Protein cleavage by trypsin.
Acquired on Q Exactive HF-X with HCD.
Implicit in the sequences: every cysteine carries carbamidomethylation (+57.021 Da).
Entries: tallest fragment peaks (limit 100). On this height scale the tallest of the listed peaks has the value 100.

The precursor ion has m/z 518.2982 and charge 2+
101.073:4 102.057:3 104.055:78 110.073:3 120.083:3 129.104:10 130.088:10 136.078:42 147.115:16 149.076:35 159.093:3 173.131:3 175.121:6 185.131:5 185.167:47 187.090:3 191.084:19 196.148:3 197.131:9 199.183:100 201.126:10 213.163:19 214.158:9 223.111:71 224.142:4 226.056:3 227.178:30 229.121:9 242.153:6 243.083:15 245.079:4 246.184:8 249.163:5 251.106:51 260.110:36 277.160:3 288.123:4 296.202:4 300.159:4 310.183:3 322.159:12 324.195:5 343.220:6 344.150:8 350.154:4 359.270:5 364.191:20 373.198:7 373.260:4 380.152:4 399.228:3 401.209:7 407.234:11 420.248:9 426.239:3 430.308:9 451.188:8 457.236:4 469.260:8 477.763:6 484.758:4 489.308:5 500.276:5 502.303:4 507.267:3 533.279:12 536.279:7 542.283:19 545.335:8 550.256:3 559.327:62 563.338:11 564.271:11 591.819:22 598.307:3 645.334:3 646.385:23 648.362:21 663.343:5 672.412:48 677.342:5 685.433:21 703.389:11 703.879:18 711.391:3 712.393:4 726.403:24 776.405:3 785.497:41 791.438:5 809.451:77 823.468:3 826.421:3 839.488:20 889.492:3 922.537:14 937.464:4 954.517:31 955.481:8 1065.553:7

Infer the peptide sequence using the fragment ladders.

Precursor m/z 518.2982, charge 2+, neutral mass 1034.582 Da.

The y ions, taken from the C-terminus, build up from water plus a proton (19.018):
y1 175.121: +156.103 = R
y3 373.260: +198.139 = a mass that would fit V + V
y4 502.303: +129.043 = E
y5 559.327: +57.024 = G
y6 672.412: +113.085 = L/I
y7 785.497: +113.085 = L/I
From the last y ion to the intact peptide (MH+): 250.09 = possibly S + Y

Take a proton (1.007) as the start and read the b series from the N-terminus:
b2 251.106: +250.099 = possibly S + Y
b3 364.191: +113.085 = L/I
b? 663.343: +299.152 = possibly L/I + W
Step from the last b ion to MH+ less water: 354.24 = a gap that this step does not resolve

Result: [250.099 Da]LLGE[198.139 Da]R, incomplete where a mass is shown. Mass does not tell L from I, so L stands for either.

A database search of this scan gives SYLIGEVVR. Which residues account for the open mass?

250.099 = SY (calculated 250.095)
198.139 = VV (calculated 198.137)
Whole peptide: calculated 1034.576 Da, measured 1034.582.

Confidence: high
Interpreted peaks: {"imm. E": 102.057, "imm. Y": 136.078, "y1": 175.121, "a2": 223.111, "b2": 251.106, "internal IGE": 300.159, "b3": 364.191, "y3": 373.260, "internal IGEV": 399.228, "y4": 502.303, "y5": 559.327, "b6-H2O": 645.334, "b6": 663.343, "y6": 672.412, "y7": 785.497}
Apparently also in the isolation window: LLYTDALVK [z=2] - y1 147.115, b2 227.178, y2 246.184, y3 359.270, y4 430.308, y5 545.335, y6 646.385, y7 809.451, y8 922.537